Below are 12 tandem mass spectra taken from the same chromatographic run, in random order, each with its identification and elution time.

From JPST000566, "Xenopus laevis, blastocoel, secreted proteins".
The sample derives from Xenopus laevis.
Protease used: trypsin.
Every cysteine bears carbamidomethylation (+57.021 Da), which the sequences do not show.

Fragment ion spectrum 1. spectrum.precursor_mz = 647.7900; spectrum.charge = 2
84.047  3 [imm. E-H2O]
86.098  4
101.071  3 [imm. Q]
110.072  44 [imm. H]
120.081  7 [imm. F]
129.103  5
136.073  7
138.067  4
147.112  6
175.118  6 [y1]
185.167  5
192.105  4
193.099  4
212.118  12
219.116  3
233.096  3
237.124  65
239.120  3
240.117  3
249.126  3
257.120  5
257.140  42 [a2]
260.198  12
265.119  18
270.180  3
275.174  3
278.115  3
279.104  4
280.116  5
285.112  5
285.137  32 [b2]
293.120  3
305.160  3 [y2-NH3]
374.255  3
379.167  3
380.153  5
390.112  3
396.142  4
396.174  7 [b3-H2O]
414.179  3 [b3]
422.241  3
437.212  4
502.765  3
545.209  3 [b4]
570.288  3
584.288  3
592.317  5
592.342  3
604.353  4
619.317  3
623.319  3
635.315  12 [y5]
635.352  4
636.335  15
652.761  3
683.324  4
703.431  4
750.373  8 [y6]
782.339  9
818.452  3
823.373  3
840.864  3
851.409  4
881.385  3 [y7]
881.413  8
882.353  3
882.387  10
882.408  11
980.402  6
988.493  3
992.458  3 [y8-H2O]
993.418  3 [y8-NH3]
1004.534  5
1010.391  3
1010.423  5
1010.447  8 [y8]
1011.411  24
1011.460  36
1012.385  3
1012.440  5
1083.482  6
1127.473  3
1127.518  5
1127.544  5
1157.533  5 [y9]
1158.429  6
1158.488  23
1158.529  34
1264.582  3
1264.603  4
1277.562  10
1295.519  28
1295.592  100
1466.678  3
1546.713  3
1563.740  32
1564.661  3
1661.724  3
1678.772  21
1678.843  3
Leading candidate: HFEMDNQAFR [confident]
Eluted at 135.6 min

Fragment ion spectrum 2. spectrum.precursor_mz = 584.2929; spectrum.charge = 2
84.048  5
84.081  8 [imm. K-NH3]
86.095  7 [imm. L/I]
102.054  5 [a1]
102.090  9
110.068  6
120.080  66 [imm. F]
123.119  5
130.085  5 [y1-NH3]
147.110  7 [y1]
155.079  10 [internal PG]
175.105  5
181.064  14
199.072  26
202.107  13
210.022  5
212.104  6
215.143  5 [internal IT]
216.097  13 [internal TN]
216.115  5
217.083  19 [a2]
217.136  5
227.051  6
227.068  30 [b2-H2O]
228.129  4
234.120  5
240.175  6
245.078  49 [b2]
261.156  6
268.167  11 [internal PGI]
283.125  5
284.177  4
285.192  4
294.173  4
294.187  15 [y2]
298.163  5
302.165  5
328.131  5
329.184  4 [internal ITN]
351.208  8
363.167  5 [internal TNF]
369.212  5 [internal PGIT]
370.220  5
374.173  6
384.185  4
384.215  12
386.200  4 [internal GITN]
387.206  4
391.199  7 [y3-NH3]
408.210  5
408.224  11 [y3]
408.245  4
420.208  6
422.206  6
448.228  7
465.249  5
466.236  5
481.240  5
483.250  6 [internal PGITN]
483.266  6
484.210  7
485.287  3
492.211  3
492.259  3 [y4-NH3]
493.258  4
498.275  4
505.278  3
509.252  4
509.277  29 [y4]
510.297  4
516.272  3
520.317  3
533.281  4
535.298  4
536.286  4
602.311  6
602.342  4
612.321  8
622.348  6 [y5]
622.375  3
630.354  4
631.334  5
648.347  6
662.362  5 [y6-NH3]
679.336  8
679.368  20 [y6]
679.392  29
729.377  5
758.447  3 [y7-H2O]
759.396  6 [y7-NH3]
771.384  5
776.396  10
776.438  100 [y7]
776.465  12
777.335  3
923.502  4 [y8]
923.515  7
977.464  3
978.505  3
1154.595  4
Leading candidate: EDFPGITNFK [confident]
Eluted at 139.5 min

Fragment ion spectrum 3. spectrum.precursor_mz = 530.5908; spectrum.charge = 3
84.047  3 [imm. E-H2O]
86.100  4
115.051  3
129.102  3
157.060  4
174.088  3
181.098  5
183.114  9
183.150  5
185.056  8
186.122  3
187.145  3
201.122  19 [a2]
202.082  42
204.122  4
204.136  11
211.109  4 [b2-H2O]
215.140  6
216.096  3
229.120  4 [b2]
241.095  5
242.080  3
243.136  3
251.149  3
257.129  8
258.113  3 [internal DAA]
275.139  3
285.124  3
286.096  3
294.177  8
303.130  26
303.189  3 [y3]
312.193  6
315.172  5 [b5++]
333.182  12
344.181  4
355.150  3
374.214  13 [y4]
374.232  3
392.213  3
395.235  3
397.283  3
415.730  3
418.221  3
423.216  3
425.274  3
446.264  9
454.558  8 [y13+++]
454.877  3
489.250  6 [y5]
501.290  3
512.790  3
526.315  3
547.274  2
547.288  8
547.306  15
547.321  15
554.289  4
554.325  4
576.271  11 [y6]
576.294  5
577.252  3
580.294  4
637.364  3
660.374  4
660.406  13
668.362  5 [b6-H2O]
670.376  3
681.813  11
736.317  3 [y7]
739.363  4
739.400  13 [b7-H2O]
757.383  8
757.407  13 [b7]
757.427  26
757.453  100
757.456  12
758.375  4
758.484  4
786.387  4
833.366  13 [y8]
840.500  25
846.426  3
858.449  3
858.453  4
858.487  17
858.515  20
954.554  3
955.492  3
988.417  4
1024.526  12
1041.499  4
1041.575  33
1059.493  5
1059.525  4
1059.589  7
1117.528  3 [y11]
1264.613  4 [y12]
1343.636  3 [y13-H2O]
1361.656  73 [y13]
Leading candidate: EVPFRGAPCSDAAGR [confident]
Eluted at 133.4 min

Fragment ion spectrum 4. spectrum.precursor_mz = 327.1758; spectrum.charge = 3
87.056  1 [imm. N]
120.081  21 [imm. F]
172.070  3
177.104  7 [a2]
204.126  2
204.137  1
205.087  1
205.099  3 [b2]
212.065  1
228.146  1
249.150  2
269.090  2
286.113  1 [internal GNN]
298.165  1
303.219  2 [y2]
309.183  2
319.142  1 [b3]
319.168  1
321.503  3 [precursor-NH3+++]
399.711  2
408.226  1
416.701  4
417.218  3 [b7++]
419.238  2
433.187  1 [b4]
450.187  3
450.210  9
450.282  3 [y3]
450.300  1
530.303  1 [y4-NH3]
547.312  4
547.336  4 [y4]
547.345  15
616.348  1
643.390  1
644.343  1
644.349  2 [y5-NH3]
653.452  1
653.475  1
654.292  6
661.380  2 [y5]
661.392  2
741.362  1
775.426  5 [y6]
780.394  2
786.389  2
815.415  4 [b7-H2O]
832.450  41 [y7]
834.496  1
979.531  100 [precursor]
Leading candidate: FGNNPFRK [confident]
Eluted at 126.5 min

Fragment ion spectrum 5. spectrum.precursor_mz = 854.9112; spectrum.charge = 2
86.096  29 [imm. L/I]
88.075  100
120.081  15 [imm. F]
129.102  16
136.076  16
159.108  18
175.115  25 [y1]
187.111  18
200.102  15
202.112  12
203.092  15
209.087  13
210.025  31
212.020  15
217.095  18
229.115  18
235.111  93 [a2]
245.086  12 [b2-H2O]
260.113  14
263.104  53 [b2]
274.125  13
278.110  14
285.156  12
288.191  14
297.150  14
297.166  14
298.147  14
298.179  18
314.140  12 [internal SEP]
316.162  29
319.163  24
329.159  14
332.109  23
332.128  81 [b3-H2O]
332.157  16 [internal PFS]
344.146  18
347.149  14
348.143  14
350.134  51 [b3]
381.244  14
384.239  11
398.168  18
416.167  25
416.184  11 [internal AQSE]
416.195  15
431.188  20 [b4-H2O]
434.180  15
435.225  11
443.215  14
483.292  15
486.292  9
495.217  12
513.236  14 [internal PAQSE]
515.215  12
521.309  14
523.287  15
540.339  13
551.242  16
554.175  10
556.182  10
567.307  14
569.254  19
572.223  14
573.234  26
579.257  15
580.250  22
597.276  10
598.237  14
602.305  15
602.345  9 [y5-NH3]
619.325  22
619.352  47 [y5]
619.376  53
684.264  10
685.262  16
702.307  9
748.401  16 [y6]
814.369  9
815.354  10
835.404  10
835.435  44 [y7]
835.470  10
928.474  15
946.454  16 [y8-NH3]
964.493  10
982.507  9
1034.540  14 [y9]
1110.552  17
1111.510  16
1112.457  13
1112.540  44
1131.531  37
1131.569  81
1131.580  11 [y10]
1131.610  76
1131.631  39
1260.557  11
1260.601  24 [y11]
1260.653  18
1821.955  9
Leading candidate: DFSVEPAQSEPFSLR [fairly confident]
Eluted at 141.9 min

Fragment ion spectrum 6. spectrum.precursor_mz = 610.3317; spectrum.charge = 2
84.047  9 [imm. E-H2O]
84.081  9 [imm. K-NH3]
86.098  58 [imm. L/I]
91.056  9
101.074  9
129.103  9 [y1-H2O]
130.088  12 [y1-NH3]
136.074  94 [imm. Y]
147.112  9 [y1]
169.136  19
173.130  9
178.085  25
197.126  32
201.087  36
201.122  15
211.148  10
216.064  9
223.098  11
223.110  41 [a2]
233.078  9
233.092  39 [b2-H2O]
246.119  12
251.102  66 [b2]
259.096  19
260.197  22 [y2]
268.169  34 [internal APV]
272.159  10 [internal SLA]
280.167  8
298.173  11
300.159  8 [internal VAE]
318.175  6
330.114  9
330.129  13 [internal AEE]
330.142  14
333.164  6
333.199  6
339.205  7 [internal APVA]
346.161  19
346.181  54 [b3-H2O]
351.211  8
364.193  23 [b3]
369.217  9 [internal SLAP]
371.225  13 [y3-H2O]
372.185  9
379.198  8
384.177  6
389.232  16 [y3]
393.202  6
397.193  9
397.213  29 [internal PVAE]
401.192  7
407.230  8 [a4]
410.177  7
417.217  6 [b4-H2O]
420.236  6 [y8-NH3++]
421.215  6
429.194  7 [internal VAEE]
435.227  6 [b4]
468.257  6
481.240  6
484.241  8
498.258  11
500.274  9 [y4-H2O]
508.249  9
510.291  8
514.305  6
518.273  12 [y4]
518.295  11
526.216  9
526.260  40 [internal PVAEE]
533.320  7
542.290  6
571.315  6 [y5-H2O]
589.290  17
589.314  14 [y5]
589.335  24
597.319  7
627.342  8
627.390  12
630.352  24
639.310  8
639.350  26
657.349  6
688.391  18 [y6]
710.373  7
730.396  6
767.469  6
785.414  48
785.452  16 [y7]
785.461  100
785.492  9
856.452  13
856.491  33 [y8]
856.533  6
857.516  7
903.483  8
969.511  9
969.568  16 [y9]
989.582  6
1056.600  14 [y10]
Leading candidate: YSLAPVAEELK [fairly confident]
Eluted at 138.4 min

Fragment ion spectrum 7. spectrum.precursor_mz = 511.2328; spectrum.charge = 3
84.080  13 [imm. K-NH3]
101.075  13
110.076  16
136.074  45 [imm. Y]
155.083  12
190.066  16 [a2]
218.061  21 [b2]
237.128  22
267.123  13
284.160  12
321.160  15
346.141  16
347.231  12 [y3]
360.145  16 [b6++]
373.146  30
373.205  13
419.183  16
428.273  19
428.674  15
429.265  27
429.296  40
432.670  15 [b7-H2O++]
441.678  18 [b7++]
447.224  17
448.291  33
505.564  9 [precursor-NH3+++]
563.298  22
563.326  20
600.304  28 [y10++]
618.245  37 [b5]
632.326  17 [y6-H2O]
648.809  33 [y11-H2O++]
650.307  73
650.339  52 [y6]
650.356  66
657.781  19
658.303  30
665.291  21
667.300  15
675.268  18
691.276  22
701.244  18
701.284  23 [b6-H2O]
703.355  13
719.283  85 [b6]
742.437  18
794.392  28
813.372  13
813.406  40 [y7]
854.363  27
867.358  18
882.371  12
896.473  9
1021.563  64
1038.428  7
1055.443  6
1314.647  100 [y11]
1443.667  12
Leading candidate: GCDRETYSDTSLK [confident]
Eluted at 123.3 min

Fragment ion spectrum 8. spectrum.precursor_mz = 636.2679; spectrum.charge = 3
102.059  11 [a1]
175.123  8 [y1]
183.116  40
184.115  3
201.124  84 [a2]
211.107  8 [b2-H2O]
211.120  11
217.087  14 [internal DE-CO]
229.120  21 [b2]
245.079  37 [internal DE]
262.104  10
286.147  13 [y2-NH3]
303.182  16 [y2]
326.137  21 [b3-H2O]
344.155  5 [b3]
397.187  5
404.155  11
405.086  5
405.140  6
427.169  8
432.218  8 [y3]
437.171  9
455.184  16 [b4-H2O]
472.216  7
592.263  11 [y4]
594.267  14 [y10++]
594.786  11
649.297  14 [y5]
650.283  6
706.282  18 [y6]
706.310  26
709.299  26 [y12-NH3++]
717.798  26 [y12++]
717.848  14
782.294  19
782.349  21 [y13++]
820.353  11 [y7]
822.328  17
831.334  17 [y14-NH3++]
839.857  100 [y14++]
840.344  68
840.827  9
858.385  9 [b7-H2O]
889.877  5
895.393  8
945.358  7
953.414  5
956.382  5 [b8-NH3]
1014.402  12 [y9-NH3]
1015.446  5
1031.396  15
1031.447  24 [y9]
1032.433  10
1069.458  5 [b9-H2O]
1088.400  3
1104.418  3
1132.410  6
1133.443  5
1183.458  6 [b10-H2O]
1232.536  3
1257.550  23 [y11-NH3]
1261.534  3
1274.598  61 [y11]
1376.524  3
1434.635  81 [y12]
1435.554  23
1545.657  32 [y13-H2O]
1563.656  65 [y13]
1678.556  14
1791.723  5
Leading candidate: EVDECSRPNNGGCEQR [confident]
Eluted at 114.6 min

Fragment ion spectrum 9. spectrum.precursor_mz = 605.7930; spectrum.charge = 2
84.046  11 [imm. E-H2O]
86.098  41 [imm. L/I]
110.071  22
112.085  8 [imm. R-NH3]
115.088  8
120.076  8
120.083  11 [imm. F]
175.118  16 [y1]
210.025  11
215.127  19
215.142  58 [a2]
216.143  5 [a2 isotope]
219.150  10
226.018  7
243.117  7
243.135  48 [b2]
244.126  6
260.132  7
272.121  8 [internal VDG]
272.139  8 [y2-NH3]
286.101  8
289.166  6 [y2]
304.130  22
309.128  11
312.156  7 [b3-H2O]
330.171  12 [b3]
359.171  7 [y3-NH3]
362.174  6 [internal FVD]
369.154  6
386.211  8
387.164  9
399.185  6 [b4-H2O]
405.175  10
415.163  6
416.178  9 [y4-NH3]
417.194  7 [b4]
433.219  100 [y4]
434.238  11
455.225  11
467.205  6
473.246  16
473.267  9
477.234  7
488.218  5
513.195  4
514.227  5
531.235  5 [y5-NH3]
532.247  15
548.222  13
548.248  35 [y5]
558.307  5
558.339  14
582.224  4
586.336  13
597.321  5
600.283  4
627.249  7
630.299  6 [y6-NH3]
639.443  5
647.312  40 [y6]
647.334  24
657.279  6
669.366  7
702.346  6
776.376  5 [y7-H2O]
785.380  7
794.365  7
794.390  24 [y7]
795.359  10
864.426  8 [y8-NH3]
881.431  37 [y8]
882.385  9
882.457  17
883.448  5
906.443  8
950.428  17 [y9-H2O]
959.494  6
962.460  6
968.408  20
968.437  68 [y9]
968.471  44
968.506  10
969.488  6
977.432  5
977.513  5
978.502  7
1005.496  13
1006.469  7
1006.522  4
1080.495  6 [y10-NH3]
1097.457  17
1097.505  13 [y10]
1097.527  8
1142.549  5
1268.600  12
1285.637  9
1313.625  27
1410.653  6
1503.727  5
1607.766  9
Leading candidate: IESSFVDGSNR [confident]
Eluted at 134.0 min

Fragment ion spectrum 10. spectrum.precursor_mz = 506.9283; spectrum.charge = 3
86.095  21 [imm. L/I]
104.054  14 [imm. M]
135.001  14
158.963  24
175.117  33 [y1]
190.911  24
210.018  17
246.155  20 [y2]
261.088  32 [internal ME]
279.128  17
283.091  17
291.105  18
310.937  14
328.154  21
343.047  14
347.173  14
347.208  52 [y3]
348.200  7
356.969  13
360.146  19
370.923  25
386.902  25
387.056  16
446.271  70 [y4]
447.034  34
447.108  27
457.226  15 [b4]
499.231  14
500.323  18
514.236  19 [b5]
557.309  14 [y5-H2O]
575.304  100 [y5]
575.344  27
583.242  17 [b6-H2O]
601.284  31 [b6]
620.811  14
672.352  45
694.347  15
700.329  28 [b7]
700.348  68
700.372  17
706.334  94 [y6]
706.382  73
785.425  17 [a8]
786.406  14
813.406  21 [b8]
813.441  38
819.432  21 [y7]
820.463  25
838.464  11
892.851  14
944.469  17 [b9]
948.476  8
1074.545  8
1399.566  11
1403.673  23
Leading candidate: GRDQGSVIMEVTAR [confident]
Eluted at 171.7 min

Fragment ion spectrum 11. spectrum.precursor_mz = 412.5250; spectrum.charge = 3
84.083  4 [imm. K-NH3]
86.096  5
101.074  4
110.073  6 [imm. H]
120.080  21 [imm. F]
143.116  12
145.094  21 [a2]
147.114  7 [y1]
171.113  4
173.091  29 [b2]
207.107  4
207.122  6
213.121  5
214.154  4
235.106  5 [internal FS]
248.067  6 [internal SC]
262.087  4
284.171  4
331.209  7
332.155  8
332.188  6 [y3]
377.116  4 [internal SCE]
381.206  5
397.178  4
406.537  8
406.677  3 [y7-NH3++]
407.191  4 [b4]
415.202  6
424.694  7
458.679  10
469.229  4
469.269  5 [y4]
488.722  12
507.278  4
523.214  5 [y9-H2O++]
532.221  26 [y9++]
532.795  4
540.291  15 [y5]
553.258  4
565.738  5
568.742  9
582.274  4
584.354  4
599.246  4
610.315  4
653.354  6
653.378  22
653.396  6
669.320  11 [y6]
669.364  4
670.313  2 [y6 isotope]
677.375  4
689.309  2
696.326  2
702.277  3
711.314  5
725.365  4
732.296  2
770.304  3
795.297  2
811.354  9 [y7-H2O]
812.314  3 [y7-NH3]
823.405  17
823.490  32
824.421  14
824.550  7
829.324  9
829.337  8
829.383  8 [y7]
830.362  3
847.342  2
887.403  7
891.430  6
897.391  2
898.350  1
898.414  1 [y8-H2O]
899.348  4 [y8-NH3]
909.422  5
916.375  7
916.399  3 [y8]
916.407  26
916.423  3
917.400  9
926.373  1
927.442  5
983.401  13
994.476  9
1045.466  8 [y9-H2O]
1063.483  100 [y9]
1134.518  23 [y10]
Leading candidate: TAFSCEAHNAK [confident]
Eluted at 113.2 min

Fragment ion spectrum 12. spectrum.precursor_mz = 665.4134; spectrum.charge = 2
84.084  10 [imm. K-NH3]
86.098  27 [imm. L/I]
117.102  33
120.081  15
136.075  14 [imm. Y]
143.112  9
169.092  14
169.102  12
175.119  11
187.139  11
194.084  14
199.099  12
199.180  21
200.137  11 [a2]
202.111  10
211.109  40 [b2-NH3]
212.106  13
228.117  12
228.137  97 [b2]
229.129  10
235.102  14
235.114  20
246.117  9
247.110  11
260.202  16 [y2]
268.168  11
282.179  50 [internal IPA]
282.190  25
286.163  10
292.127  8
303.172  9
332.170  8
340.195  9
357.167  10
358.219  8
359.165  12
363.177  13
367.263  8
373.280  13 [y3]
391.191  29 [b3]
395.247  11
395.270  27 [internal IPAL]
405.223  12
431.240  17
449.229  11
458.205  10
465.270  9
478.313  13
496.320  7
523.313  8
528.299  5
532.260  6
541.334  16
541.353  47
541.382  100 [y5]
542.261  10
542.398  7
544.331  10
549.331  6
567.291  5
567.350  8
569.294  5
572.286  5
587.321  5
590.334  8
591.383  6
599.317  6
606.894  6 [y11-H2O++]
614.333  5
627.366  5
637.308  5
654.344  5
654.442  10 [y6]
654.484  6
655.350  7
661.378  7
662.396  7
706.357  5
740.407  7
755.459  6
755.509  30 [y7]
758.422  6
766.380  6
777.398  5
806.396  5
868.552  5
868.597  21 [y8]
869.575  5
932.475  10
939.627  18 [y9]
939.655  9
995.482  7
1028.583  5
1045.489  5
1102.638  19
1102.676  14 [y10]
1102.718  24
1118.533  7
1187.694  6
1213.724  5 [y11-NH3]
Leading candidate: VQYALTIPALLK [confident]
Eluted at 166.3 min